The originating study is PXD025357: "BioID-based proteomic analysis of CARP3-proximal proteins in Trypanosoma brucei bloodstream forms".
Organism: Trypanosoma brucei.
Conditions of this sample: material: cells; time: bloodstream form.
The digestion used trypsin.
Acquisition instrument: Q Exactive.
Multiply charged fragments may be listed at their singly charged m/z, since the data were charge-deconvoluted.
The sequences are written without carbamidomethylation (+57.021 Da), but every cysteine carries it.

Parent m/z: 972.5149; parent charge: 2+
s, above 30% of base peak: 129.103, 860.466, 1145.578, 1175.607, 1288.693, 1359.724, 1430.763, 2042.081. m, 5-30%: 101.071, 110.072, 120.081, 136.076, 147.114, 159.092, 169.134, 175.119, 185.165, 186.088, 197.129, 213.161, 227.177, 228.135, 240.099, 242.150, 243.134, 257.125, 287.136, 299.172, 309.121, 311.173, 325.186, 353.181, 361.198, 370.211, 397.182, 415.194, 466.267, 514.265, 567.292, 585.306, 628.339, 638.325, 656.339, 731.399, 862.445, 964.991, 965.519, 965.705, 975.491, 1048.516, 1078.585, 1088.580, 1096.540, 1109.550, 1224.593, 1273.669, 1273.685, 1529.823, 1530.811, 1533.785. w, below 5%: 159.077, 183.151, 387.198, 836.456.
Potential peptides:
1) SAQGAVAALSLDSGELLWR	high, 99%
Mods: none
Calculated monoisotopic mass: 1943.0112 Da
Precursor error: +2.1 ppm
Bonds covered: 12 of 18
Source protein: ER membrane protein complex subunit 1 (Tb04.5E12.1170, Q57ZY7)
Protein positions: 61-79
Precursor neutral mass: 1943.015 Da
Order not shown by the fragments: S1-A2, G4-A5, S13-L17
Ion assignments:
175.119  y1
361.198  y2
860.466  y7
975.491  y8
1088.580  y9
1175.607  y10
1288.693  y11
1359.724  y12
1430.763  y13
1529.823  y14
159.077  b2
287.136  b3
415.194  b5
514.265  b6
585.306  b7
656.339  b8
397.182  b5-H2O
567.292  b7-H2O
638.325  b8-H2O
387.198  a5
628.339  a8
186.088  int. QG
227.177  int. LL
228.135  int. GAV
242.150  int. AVA
243.134  int. EL
257.125  int. AQG
299.172  int. GAVA
101.071  immonium Q
159.092  immonium W